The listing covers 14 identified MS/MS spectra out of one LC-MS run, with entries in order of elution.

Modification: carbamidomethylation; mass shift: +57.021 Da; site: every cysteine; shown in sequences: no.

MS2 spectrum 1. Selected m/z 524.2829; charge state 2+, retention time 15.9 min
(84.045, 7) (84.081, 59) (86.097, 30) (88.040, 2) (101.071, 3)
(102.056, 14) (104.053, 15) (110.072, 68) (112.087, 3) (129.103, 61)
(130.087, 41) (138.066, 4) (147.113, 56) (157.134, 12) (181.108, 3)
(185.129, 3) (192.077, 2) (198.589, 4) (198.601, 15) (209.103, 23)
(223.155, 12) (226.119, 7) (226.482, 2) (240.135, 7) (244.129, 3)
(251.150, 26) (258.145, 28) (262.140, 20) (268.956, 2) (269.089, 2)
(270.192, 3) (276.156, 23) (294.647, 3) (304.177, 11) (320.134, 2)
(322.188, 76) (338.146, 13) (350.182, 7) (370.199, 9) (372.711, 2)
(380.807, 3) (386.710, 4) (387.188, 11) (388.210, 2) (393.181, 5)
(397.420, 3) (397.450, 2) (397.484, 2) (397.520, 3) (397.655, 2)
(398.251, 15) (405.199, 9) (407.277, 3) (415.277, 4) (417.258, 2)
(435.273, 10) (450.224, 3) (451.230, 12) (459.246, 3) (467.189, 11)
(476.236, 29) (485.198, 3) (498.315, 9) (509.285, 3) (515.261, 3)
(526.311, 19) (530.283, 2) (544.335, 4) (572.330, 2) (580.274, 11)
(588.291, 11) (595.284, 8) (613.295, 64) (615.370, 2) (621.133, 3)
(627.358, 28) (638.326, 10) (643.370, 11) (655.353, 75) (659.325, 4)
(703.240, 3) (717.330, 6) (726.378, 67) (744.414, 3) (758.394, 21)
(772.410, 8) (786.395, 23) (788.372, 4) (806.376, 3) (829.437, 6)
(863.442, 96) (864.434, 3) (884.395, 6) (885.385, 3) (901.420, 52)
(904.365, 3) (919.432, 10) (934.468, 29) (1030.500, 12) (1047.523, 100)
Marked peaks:
y1 +K: 147.113
y2 +E: 276.156
y3 +E: 405.199
y4 +A: 476.236
y5 +H: 613.295
y6 +L: 726.378
y7 +H: 863.442
y8 +A: 934.468
b2 +LA: 185.129
b3 +H: 322.188
b4 +L: 435.273
b5 +H: 572.330
b6 +A: 643.370
b7 +E: 772.410
b7²⁺: 386.710
b8²⁺ +E: 451.230
y1-H2O: 129.103
y1-NH3: 130.087
y2-H2O: 258.145
y3-H2O: 387.188
y5-H2O: 595.284
b3-H2O: 304.177
b4-H2O: 417.258
a2: 157.134
a4: 407.277
a5: 544.335
a6: 615.370
a7: 744.414
internal AH-CO: 181.108
internal AH: 209.103
internal HL-CO: 223.155
internal HL: 251.150
internal HAE-H2O: 320.134
internal HAE: 338.146
internal HLH: 388.210
internal AHLH: 459.246
internal HAEE: 467.189
imm(E-H2O): 84.045
imm(K-NH3): 84.081
imm(L/I): 86.097
imm(E): 102.056
imm(H): 110.072
Candidate: LAHLHAEEK - 99%
Probably co-isolated: RIQQEMDK, 2+, precursor 524.27. Ions: y2 262.140, b2 270.192, y3 393.181, b3 398.251, b4 526.311, b5 655.353, b6 786.395, b7 901.420

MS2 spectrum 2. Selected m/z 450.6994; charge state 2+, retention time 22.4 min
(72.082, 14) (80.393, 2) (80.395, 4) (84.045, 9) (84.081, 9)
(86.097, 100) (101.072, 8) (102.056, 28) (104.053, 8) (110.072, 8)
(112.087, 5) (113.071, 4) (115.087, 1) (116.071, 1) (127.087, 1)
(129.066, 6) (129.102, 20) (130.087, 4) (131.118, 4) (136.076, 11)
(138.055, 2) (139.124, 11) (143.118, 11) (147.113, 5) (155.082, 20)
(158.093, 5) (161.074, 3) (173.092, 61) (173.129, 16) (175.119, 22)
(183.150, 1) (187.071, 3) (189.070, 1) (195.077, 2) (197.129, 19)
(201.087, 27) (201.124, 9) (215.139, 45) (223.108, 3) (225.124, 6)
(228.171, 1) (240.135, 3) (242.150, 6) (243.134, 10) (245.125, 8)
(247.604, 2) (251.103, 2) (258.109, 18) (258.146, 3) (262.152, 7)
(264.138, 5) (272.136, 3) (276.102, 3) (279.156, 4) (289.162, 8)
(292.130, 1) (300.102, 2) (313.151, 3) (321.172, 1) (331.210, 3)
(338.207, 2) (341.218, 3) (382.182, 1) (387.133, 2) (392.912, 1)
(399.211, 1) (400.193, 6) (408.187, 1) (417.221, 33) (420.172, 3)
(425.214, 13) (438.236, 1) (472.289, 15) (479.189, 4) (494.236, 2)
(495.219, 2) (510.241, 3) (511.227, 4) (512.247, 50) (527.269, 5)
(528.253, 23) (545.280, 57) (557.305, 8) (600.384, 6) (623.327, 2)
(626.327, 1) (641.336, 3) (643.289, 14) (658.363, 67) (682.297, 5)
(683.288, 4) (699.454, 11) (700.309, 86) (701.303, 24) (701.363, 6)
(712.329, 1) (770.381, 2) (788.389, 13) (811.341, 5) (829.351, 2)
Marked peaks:
y1 +R: 175.119
y2 +S: 262.152
y3 +Y: 425.214
y4 +S: 512.247
y5 +M: 643.289
y6 +G: 700.309
y7 +E: 829.351
b2 +AE: 201.087
b3 +G: 258.109
y1-NH3: 158.093
y2-NH3: 245.125
y3-NH3: 408.187
y4-H2O: 494.236
y4-NH3: 495.219
y6-H2O: 682.297
y6-NH3: 683.288
y7-H2O: 811.341
a2: 173.092
internal GMS: 276.102
imm(E-H2O): 84.045
imm(E): 102.056
imm(M): 104.053
imm(R-NH3): 112.087
imm(Y): 136.076
Candidate: AEGMSYSR - 99%
Probably co-isolated: LSGSPEGVR, 2+, precursor 451.24. Ions: b2 201.124, b3 258.146, y3 331.210, y5 557.305, y7 701.363, y8 788.389

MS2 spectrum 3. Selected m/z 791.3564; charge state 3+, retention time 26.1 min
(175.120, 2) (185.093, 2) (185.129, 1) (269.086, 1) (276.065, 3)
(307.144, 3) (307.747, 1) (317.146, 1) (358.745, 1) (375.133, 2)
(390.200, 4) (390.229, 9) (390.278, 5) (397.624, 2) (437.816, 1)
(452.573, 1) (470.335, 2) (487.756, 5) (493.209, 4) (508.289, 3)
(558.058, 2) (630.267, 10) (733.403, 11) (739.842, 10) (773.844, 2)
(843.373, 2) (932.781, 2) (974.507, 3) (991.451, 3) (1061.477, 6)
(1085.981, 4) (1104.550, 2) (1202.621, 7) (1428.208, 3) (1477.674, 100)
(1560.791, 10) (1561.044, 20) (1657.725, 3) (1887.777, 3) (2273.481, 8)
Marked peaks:
y2 +CK: 307.144
y4 +GE: 493.209
y5 +H: 630.267
y8 +AAA: 843.373
y10 +AF: 1061.477
b3 +TTN: 317.146
b2-H2O: 185.093
Candidate: TTNYESIHNHNAFAAAHGECK - 90%

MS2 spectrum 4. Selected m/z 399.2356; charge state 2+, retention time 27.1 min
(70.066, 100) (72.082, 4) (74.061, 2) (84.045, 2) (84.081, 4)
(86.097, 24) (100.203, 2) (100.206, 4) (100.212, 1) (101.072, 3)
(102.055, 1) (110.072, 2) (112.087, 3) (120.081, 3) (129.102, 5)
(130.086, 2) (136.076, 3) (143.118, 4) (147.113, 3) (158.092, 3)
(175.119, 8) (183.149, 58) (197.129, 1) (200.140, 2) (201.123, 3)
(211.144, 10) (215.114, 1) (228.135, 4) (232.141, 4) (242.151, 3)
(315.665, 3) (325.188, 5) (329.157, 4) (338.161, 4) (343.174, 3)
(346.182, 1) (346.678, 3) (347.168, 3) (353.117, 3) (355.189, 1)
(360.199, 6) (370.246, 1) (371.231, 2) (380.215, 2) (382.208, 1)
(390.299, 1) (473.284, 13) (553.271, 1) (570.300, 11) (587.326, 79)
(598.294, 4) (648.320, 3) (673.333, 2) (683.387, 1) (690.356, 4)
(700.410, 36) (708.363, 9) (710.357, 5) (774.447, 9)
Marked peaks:
y1 +R: 175.119
y2 +G: 232.141
y3 +Q: 360.199
y4 +L: 473.284
y5 +N: 587.326
y6 +I: 700.410
b2 +PI: 211.144
b3 +N: 325.188
y1-NH3: 158.092
y2-NH3: 215.114
y3-NH3: 343.174
y5-NH3: 570.300
y6-NH3: 683.387
a2: 183.149
internal IN-CO: 200.140
internal IN: 228.135
internal LQ: 242.151
imm(P): 70.066
imm(Q-NH3): 84.045
imm(L/I): 86.097
imm(Q): 101.072
imm(R-NH3): 112.087
Candidate: PINLQGR - 99%

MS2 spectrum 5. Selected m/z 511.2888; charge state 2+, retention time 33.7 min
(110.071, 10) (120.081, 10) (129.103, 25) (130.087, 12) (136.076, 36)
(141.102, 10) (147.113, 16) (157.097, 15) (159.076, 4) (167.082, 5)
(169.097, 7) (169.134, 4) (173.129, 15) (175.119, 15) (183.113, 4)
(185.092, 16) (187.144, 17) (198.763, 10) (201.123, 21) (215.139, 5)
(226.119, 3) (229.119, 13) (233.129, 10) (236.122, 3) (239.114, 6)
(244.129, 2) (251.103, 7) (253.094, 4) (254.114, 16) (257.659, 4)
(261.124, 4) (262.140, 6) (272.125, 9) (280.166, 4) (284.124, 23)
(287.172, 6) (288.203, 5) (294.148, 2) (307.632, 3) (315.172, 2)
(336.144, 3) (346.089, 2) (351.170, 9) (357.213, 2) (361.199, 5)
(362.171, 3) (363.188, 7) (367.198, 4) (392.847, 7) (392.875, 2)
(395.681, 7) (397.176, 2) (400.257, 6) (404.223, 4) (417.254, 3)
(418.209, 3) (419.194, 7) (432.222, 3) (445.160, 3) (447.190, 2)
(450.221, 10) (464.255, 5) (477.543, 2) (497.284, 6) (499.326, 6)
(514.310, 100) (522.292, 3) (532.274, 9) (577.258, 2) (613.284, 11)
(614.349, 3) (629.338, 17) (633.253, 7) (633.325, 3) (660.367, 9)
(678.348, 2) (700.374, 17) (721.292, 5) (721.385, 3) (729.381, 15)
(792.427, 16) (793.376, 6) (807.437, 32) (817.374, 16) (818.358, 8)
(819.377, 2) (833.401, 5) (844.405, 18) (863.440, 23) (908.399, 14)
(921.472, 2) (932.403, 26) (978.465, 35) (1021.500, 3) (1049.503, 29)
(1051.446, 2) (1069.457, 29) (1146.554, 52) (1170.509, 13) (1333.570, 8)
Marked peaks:
y1 +R: 175.119
y2 +I: 288.203
y4 +DE: 532.274
y5 +K: 660.367
y6 +F: 807.437
y6²⁺: 404.223
b2 +TL: 215.139
a2: 187.144
imm(F): 120.081
Candidate: TLFKDEIR - 90%
Probably co-isolated: VPYTHDGFYSTDK, 3+, precursor 510.57. Ions: y1 147.113, y2 262.140, y3 363.188, y4 450.221, y5 613.284, y7 817.374, y8 932.403, y9 1069.457, y10 1170.509, y11 1333.570

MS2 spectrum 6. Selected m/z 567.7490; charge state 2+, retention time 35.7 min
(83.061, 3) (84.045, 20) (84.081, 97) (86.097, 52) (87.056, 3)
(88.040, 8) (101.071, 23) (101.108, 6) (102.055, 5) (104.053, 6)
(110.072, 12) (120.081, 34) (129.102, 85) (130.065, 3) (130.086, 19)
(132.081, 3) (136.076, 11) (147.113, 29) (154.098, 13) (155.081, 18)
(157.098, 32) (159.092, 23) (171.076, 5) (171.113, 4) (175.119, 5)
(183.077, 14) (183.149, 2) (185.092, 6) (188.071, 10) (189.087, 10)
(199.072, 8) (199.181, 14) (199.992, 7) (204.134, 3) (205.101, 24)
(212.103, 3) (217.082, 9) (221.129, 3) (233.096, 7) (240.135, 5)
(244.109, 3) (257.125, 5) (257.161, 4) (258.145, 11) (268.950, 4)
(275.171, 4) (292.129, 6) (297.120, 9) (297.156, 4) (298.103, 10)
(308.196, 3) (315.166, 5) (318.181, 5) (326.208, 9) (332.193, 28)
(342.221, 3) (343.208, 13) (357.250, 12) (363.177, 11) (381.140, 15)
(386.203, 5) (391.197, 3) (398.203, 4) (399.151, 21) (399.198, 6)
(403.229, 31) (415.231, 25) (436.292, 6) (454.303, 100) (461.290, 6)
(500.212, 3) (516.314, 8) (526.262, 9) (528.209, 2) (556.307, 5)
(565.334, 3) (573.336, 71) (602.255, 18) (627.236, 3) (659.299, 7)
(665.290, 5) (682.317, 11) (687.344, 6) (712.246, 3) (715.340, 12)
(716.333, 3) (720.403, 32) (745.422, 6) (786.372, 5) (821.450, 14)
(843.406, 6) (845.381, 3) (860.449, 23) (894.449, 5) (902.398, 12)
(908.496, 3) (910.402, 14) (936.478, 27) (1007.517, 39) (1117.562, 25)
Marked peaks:
y1 +K: 147.113
y2 +G: 204.134
y3 +N: 318.181
y4 +P: 415.231
y6 +DE: 659.299
y7 +W: 845.381
y8 +G: 902.398
b2 +TM: 233.096
y1-H2O: 129.102
y1-NH3: 130.086
y4-NH3: 398.203
y5-H2O: 526.262
a2: 205.101
imm(E-H2O): 84.045
imm(K-NH3): 84.081
imm(N): 87.056
imm(D): 88.040
imm(K): 101.108
imm(E): 102.055
imm(M): 104.053
imm(W): 159.092
Candidate: TMGWDEPNGK - 90%
Probably co-isolated: QADTFGLAGQK, 2+, precursor 568.29. Ions: y2 275.171, y3 332.193, y4 403.229, y5 516.314, y6 573.336, y7 720.403, y8 821.450, y9 936.478, y10 1007.517

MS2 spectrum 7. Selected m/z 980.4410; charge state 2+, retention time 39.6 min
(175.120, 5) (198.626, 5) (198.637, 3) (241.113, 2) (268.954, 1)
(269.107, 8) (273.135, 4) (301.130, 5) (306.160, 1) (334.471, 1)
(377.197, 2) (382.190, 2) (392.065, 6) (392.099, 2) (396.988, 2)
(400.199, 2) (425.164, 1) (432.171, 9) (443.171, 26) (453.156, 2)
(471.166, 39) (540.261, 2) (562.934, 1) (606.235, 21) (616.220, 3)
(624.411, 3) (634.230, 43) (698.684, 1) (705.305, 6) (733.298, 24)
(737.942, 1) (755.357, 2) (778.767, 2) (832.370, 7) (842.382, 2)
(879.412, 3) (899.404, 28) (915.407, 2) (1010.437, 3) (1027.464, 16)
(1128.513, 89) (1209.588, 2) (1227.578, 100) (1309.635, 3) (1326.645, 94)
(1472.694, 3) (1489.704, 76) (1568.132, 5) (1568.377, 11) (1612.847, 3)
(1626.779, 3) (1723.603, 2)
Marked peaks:
y1 +R: 175.120
y2 +M: 306.160
y3 +A: 377.197
y4 +Y: 540.261
y6 +SQ: 755.357
y7 +S: 842.382
y8 +G: 899.404
y9 +Q: 1027.464
y10 +T: 1128.513
y11 +V: 1227.578
y12 +V: 1326.645
y13 +Y: 1489.704
y14 +H: 1626.779
y15²⁺ +M: 879.412
b4: 471.166
b5 +Y: 634.230
b6 +V: 733.298
b7 +V: 832.370
y9-NH3: 1010.437
y12-NH3: 1309.635
y13-NH3: 1472.694
b4-H2O: 453.156
b5-H2O: 616.220
b8-H2O: 915.407
a4: 443.171
a5: 606.235
a6: 705.305
internal MH-CO: 241.113
internal MH: 269.107
internal HY-CO: 273.135
internal HY: 301.130
internal HYV: 400.199
internal MHY: 432.171
Candidate: SDMHYVVTQGSSQYAMR - 99%

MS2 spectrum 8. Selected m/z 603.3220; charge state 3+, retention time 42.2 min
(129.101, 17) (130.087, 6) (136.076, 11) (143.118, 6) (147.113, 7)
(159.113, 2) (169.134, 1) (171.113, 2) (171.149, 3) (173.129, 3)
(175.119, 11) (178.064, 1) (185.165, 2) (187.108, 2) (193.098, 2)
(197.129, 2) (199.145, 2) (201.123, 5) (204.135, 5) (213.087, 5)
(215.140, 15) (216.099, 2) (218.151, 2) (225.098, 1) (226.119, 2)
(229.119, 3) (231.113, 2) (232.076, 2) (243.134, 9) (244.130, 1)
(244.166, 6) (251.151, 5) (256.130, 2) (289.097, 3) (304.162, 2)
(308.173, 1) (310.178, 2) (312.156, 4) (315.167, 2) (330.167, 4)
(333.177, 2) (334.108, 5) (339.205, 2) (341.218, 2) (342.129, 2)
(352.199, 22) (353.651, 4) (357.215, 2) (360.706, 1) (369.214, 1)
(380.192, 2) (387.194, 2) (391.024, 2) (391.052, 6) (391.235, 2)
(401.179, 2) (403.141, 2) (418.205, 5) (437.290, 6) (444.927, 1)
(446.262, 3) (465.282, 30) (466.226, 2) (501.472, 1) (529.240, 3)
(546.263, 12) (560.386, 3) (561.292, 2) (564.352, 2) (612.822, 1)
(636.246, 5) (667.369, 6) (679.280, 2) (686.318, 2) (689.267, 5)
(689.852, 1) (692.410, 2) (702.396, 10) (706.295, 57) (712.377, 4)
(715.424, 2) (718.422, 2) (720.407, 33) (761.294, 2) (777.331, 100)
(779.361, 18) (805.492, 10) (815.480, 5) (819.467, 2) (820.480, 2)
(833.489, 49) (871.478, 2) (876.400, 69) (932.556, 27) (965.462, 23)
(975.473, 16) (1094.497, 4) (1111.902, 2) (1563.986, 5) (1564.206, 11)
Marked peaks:
y1 +R: 175.119
y2 +E: 304.162
y3 +N: 418.205
y4 +Q: 546.263
y5 +C: 706.295
y5²⁺: 353.651
y6 +A: 777.331
y7 +V: 876.400
y8 +V: 975.473
b2 +LT: 215.140
b3 +H: 352.199
b4 +L: 465.282
b7 +PTG: 720.407
b7²⁺: 360.706
b8 +I: 833.489
b9 +V: 932.556
y3-NH3: 401.179
y4-NH3: 529.240
y5-NH3: 689.267
b2-H2O: 197.129
b7-H2O: 702.396
b8-H2O: 815.480
a4: 437.290
a7: 692.410
a8: 805.492
internal GI-CO: 143.118
internal GI: 171.113
internal VV-CO: 171.149
internal VV: 199.145
internal AC: 232.076
internal HL: 251.151
internal PTG: 256.130
internal CQ: 289.097
internal LPTG: 369.214
internal CQN: 403.141
Candidate: LTHLPTGIVVACQNER - 99%

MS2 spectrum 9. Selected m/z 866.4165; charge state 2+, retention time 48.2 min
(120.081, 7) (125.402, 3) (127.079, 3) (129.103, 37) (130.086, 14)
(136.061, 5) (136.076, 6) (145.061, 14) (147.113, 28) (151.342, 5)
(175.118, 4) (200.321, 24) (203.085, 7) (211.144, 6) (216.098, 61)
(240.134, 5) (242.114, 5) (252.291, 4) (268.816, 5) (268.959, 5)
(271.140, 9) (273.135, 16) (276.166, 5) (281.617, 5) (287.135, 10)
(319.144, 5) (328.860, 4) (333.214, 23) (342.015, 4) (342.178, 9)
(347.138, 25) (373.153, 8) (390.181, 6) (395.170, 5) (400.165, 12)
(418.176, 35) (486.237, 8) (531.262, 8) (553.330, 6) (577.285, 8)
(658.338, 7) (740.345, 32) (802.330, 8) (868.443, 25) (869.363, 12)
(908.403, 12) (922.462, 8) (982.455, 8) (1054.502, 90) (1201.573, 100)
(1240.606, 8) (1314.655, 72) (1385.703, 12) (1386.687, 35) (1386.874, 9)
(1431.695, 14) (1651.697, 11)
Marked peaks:
y1 +K: 147.113
y3 +SV: 333.214
y5 +ED: 577.285
y6 +Y: 740.345
y7 +K: 868.443
y9 +GE: 1054.502
y10 +F: 1201.573
y11 +L: 1314.655
y12 +A: 1385.703
b2 +SG: 145.061
b3 +A: 216.098
b4 +M: 347.138
b5 +A: 418.176
b6 +L: 531.262
y1-H2O: 129.103
y1-NH3: 130.086
b5-H2O: 400.165
a4: 319.144
a5: 390.181
internal AM: 203.085
imm(F): 120.081
imm(Y): 136.076
Candidate: SGAMALFGEKYEDSVK - 99%

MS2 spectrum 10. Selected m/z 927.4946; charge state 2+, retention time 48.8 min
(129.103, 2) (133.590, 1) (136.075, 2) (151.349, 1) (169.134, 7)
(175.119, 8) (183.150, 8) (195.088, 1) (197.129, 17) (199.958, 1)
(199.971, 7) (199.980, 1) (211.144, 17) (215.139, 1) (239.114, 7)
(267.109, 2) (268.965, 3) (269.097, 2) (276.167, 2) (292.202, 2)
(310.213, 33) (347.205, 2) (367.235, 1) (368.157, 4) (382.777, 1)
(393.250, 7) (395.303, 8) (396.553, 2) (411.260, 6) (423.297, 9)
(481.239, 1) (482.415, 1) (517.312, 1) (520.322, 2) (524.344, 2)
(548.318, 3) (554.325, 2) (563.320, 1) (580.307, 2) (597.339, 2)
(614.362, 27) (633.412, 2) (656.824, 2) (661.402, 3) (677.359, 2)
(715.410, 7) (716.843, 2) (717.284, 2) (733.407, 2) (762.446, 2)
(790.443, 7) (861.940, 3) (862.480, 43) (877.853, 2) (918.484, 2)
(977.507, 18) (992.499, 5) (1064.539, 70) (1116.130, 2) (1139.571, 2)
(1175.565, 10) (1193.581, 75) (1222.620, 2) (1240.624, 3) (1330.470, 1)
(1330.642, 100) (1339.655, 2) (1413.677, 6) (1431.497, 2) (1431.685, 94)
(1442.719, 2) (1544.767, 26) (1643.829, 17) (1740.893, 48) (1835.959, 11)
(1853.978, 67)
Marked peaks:
y1 +R: 175.119
y2 +T: 276.167
y3 +A: 347.205
y5 +GL: 517.312
y6 +P: 614.362
y7 +T: 715.410
y8 +F: 862.480
y9 +D: 977.507
y10 +S: 1064.539
y11 +E: 1193.581
y12 +H: 1330.642
y13 +T: 1431.685
y14 +I: 1544.767
y15 +V: 1643.829
y16 +P: 1740.893
b2 +IP: 211.144
b3 +V: 310.213
b4 +I: 423.297
b5 +T: 524.344
b6 +H: 661.402
b7 +E: 790.443
b9 +SD: 992.499
b10 +F: 1139.571
b11 +T: 1240.624
y6-NH3: 597.339
y11-H2O: 1175.565
y12-H2O²⁺: 656.824
y13-H2O: 1413.677
y16-H2O²⁺: 861.940
b3-H2O: 292.202
b11-H2O: 1222.620
a2: 183.150
a4: 395.303
a6: 633.412
a7: 762.446
p-H2O²⁺: 918.484
p: 1853.978
internal PV-CO: 169.134
internal PV: 197.129
internal IT: 215.139
internal TH: 239.114
internal HE: 267.109
internal THE: 368.157
internal PVIT: 411.260
internal ITHE: 481.239
internal PVITH: 548.318
internal PVITHE: 677.359
Candidate: IPVITHESDFTPGLATR - 99%

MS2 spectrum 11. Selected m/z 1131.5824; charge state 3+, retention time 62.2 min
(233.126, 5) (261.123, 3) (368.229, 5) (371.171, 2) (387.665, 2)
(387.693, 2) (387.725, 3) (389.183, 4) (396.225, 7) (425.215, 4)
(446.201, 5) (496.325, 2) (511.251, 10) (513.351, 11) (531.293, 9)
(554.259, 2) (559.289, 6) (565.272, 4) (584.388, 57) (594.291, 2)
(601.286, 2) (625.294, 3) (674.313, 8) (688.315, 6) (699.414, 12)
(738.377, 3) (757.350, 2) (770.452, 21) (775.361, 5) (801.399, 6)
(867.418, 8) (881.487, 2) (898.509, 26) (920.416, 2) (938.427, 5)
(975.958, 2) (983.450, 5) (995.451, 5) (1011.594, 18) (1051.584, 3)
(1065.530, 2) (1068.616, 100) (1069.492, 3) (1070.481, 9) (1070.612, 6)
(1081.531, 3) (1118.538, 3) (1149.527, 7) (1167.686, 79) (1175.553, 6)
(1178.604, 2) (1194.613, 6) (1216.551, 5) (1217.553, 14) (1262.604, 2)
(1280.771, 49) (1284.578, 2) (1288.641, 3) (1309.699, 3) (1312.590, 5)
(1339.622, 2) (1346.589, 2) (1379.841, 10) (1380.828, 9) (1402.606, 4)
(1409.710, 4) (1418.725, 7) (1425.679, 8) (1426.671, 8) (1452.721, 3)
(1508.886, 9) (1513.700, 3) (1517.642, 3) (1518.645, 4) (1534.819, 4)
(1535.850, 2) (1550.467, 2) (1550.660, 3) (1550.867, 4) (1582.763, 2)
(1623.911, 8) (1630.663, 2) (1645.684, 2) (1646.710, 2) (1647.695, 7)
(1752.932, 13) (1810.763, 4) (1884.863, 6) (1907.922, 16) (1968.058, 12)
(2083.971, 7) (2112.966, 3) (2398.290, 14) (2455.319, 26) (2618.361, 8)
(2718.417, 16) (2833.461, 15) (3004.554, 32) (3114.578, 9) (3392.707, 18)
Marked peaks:
y4: 513.351
y5 +A: 584.388
y6 +D: 699.414
y7 +A: 770.452
y8 +Q: 898.509
y9 +L: 1011.594
y10 +G: 1068.616
y11 +V: 1167.686
y12 +I: 1280.771
y13 +V: 1379.841
y14 +E: 1508.886
y15 +D: 1623.911
y16 +E: 1752.932
y18 +SK: 1968.058
y22: 2398.290
y23 +G: 2455.319
y24 +Y: 2618.361
y24²⁺: 1309.699
y28: 3004.554
b2 +YP: 261.123
b3 +Q: 389.183
b4 +G: 446.201
b5 +I: 559.289
b6 +D: 674.313
b7 +T: 775.361
b8 +Y: 938.427
b9 +G: 995.451
b11 +PG: 1149.527
b12 +Y: 1312.590
b13 +I: 1425.679
b17: 1884.863
b19 +EV: 2112.966
y4-NH3: 496.325
y8-NH3: 881.487
y10-NH3: 1051.584
y29-H2O: 3114.578
b3-H2O: 371.171
b7-H2O: 757.350
b8-H2O: 920.416
a2: 233.126
a5: 531.293
internal PQGI: 396.225
internal PQGID: 511.251
b13+i: 1426.671
Candidate: YPQGIDTYGPGYISKEDEVIVGLQADAPLKR - 99%
Probably co-isolated: ESSQILAHSQIQQMYENGEFSDELAESYR, 3+, precursor 1130.51. Ions: y3 425.215, y4 554.259, y5 625.294, y6 738.377, y7 867.418, b10 1081.531, b11 1194.613, y10 1216.551, y12 1402.606

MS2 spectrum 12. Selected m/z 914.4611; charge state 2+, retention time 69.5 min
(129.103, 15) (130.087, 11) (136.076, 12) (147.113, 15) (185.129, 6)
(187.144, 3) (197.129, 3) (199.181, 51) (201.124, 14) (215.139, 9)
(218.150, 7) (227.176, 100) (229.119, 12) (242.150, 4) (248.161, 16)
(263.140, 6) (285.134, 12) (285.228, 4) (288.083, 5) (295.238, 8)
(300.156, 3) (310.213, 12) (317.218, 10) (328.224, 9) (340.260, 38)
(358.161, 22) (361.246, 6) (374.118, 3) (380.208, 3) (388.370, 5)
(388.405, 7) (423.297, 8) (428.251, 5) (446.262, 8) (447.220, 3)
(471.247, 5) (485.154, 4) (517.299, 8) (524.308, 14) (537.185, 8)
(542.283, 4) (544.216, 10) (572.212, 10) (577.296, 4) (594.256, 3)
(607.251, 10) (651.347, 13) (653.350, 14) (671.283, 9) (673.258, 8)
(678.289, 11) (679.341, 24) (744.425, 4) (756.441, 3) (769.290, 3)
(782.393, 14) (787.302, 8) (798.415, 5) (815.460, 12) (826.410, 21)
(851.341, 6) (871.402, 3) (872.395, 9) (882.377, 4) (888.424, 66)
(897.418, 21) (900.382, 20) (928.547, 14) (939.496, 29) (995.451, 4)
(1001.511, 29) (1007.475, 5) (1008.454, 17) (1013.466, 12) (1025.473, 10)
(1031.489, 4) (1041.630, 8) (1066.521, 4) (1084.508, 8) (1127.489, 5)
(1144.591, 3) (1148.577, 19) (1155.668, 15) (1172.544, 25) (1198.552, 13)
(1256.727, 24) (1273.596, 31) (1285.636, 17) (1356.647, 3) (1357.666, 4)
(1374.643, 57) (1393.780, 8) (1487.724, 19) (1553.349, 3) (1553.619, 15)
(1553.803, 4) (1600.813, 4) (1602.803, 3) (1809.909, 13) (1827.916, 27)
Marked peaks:
y1 +K: 147.113
y3 +GL: 317.218
y4 +E: 446.262
y5 +A: 517.299
y7 +NL: 744.425
y8 +A: 815.460
y9 +L: 928.547
y10 +L: 1041.630
y11 +N: 1155.668
y12 +T: 1256.727
y13 +H: 1393.780
b3 +DGD: 288.083
b5 +FH: 572.212
b6 +T: 673.258
b7 +N: 787.302
b8 +L: 900.382
b9 +L: 1013.466
b10 +A: 1084.508
b11 +N: 1198.552
y1-H2O: 129.103
y1-NH3: 130.087
y4-H2O: 428.251
b7-H2O: 769.290
b8-H2O: 882.377
b9-H2O: 995.451
a5: 544.216
a8: 872.395
p: 1827.916
Candidate: DGDFHTNLLANLAEGLK - 90%
Probably co-isolated: ILLLTTFQDEEYITK, 2+, precursor 914.00. Ions: b2 227.176, y2 248.161, b3 340.260, y3 361.246, y4 524.308, y5 653.350, y6 782.393, y7 897.418, y8 1025.473, y9 1172.544, y10 1273.596, y11 1374.643, y12 1487.724, y13 1600.813

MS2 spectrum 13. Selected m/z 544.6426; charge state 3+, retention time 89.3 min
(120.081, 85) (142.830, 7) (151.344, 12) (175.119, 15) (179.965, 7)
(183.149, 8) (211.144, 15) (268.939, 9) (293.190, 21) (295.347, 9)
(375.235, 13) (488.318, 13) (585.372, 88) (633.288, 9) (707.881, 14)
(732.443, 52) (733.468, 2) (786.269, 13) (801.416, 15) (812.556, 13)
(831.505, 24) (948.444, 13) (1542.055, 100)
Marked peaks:
y1 +R: 175.119
y3 +LS: 375.235
y4 +I: 488.318
y5 +P: 585.372
y5²⁺: 293.190
y6 +F: 732.443
y7 +V: 831.505
b8: 801.416
internal PL-CO: 183.149
internal PL: 211.144
imm(F): 120.081
Candidate: FGDSPLALVFPILSR - 90%

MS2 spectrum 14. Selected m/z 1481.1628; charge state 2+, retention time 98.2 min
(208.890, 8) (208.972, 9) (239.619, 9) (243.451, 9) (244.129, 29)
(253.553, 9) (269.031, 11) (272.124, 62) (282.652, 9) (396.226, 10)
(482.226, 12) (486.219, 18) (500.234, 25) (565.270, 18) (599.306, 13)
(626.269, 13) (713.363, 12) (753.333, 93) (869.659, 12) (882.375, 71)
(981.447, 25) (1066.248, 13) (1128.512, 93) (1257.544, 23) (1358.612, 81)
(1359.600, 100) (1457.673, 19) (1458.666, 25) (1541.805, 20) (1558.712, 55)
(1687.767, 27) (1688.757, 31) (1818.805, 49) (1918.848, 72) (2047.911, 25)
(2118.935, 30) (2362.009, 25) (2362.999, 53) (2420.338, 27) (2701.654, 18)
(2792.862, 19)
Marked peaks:
y4: 565.270
y6 +GM: 753.333
y7 +E: 882.375
y8 +V: 981.447
y9 +F: 1128.512
y10 +E: 1257.544
y11 +T: 1358.612
y12 +V: 1457.673
y13 +T: 1558.712
y14 +E: 1687.767
y15 +M: 1818.805
y17 +QT: 2047.911
y18 +A: 2118.935
y20 +DE: 2362.999
b3 +DGV: 272.124
b5 +ID: 500.234
b6 +V: 599.306
b5-H2O: 482.226
a3: 244.129
y12+i: 1458.666
y14+i: 1688.757
Candidate: DGVIDVDEAQTMETVTEFVEGMQFDR - 99%

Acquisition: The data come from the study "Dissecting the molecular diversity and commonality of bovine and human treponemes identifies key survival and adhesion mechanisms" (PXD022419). Sample conditions: organism: Treponema phagedenis; material: cell pellet. Cleaved with trypsin. Which instrument? Q Exactive.